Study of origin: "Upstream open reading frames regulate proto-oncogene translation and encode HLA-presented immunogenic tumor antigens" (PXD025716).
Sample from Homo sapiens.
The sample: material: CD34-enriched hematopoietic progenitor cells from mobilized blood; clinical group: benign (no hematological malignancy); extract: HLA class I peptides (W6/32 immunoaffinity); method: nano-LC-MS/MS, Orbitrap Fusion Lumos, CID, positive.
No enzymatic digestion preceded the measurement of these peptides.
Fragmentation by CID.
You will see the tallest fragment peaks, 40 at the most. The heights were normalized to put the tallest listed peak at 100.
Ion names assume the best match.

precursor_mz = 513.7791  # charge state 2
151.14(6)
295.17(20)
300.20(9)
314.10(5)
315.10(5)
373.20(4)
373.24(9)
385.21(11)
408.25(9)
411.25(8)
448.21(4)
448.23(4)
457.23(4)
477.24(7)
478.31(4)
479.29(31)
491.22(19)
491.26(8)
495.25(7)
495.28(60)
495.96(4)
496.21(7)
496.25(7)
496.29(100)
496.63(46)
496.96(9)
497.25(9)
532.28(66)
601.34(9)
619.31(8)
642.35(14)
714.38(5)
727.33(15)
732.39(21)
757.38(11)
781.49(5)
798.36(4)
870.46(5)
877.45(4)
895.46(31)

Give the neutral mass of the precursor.
Taking the proton mass 1.00728 off the m/z and then multiplying by 2 gives 1025.544 Da.

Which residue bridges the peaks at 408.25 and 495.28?
The step is 87.03; serine (S) has residue mass 87.03 and matches it.

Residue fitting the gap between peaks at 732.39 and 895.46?
The spacing comes out at 163.07. That corresponds to tyrosine (Y), residue mass 163.06.

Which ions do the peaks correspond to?
mz,ion
295.17,y_2 +YL
408.25,y_3 +L
495.28,y_4 +S
642.35,y_5 +F
757.38,y_6 +D
870.46,y_7 +I
385.21,b_4
532.28,b_5 +F
619.31,b_6 +S
732.39,b_7 +L
895.46,b_8 +Y
714.38,b_7-H2O
877.45,b_8-H2O

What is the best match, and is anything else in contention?
GVIDFSLYL
Estimated confidence: 99%
Alternative assignments: n/a

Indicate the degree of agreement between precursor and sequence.
With a calculated m/z of 513.7790, the error comes to +0.3 ppm.